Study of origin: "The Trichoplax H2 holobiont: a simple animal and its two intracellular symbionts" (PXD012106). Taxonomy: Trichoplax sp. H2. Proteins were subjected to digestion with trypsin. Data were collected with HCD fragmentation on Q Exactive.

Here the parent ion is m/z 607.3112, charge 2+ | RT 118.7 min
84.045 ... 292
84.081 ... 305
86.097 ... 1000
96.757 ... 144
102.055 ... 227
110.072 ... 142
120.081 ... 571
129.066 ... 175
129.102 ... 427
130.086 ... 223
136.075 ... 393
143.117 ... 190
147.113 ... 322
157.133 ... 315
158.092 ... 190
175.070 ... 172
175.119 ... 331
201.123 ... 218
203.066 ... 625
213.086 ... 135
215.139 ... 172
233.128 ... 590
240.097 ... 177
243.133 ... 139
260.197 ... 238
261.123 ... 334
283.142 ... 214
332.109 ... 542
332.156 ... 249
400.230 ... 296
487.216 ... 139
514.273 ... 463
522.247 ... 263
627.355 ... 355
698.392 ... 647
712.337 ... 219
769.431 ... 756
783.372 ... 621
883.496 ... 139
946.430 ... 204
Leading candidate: SDELAAINPQR (confidence 99%)
Modified residues: none | Elemental formula: C50H84N16O19 | Monoisotopic mass: 1212.6099 Da | Precursor error: -1.7 ppm | Intensity explained: 47% | Backbone bonds with an ion: 8 of 10 | Protein: glutathione transferase (TRIADDRAFT_37840, B3RZD9) | Position in protein: 45-55 | Precursor neutral mass: 1212.608 Da
Assigned peaks:
84.045 ... 292 (imm E-H2O)
84.081 ... 305 (?)
86.097 ... 1000 (imm L/I)
96.757 ... 144 (?)
102.055 ... 227 (imm E)
110.072 ... 142 (?)
120.081 ... 571 (?)
129.066 ... 175 (?)
129.102 ... 427 (?)
130.086 ... 223 (?)
136.075 ... 393 (?)
143.117 ... 190 (?)
147.113 ... 322 (?)
157.133 ... 315 (?)
158.092 ... 190 (y1-NH3)
175.070 ... 172 (a2)
175.119 ... 331 (y1)
201.123 ... 218 (?)
203.066 ... 625 (b2)
213.086 ... 135 (?)
215.139 ... 172 (internal EL-CO)
233.128 ... 590 (?)
240.097 ... 177 (?)
243.133 ... 139 (internal EL)
260.197 ... 238 (?)
261.123 ... 334 (?)
283.142 ... 214 (?)
332.109 ... 542 (b3)
332.156 ... 249 (?)
400.230 ... 296 (y3)
487.216 ... 139 (?)
514.273 ... 463 (y4)
522.247 ... 263 (?)
627.355 ... 355 (y5)
698.392 ... 647 (y6)
712.337 ... 219 (?)
769.431 ... 756 (y7)
783.372 ... 621 (?)
883.496 ... 139 (?)
946.430 ... 204 (?)